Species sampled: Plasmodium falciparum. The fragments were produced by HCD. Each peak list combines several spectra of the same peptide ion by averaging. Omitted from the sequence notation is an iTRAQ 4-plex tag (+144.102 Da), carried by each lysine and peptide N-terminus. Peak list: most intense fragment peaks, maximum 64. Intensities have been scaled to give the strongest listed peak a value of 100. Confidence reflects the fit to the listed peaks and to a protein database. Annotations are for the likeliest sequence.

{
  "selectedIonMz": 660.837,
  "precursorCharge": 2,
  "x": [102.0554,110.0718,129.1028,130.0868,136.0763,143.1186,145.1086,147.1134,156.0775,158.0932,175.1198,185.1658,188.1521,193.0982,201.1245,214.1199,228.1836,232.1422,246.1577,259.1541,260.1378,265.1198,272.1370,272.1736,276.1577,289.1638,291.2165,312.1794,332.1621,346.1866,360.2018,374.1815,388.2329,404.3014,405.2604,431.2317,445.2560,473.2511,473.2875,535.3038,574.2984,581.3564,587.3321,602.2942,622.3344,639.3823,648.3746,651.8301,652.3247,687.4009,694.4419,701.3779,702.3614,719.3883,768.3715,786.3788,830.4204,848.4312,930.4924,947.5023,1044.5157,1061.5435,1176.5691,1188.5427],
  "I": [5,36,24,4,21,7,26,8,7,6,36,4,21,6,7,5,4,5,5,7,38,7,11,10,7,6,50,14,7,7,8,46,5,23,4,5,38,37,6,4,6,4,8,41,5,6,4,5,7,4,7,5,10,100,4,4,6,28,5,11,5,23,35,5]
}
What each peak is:
175.1198 → y1
289.1638 → y2
388.2329 → y3
535.3038 → y4
622.3344 → y5
719.3883 → y6
360.2018 → y6 2+
848.4312 → y7
947.5023 → y8
1061.5435 → y9
260.1378 → b1
374.1815 → b2
473.2511 → b3
602.2942 → b4
786.3788 → b6
158.0932 → y1-NH3
272.1370 → y2-NH3
701.3779 → y6-H2O
702.3614 → y6-NH3
830.4204 → y7-H2O
1044.5157 → y9-NH3
768.3715 → b6-H2O
232.1422 → a1
346.1866 → a2
445.2560 → a3
574.2984 → a4
651.8301 → parent-H2O 2+
652.3247 → parent-NH3 2+
214.1199 → int(NV)
332.1621 → int(PSF)
431.2317 → int(PSFV)
102.0554 → E immonium
145.1086 → intact tag
Potential peptides:
* DNVEPSFVNR, probability 99%
Mods: only the fixed ones
Chemical formula: C54[13C]3H89N16[15N]O19
Theoretical neutral mass: 1319.6592 Da
Backbone bonds with an ion: 9 of 9